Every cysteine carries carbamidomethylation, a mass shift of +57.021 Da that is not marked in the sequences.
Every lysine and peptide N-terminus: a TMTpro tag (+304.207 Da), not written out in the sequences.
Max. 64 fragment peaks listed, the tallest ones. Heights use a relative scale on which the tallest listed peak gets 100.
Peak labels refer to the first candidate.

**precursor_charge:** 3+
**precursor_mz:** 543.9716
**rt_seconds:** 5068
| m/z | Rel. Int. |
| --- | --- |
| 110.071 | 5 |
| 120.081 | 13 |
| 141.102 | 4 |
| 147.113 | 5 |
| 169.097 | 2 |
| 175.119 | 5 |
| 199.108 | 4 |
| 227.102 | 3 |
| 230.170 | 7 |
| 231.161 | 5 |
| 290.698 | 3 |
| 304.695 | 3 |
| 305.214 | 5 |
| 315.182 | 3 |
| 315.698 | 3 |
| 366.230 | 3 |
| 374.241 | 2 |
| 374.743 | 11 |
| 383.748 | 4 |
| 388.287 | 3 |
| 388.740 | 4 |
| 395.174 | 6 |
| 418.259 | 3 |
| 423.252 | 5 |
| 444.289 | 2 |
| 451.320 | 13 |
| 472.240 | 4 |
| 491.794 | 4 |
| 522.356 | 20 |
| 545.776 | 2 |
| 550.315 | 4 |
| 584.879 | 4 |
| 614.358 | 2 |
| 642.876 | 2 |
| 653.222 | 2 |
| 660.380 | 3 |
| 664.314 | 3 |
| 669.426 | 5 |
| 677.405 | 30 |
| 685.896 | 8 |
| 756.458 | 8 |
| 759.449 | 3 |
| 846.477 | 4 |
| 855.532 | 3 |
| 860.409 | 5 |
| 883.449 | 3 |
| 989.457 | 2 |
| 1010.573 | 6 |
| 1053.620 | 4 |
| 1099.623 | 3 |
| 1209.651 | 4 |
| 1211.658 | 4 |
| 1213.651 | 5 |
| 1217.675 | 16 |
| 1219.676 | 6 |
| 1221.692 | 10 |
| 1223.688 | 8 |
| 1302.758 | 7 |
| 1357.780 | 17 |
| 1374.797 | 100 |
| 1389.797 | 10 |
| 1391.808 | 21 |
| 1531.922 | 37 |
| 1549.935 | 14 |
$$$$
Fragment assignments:
451.320  y1
522.356  y2
669.426  y3
756.458  y4
855.532  y5
231.161  b1^2
304.695  b2^2
677.405  b3-H3PO4
388.740  b4-H3PO4^2
472.240  b5-H2O^2
1010.573  b6-H3PO4
545.776  b6-H2O^2
120.081  imm F
305.214  tag ion
Peptide: RFS[+79.9663]VSFAK - firm
Modifications: phosphorylation on S3 | Chemical formula: C60[13C]14H119N14[15N]4O20P | Calculated mass: 1628.8937 Da | Precursor error: -0.4 ppm | Share of listed intensity explained: 23% | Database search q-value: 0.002 | Protein's organism: Rattus norvegicus

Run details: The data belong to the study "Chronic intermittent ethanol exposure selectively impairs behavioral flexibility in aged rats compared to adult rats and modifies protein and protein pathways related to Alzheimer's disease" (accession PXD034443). Origin (species): Rattus norvegicus. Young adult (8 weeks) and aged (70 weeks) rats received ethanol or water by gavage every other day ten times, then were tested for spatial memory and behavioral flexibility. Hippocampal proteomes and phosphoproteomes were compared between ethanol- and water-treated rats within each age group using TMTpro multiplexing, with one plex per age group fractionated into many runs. Sample conditions: material: hippocampus; time: young adult (8 weeks old at start); extract: phosphopeptide enrichment; tmt mix: ethanol gavage and water gavage rats; fraction: 3. Protein cleavage by trypsin. Instrument of acquisition: Q Exactive HF.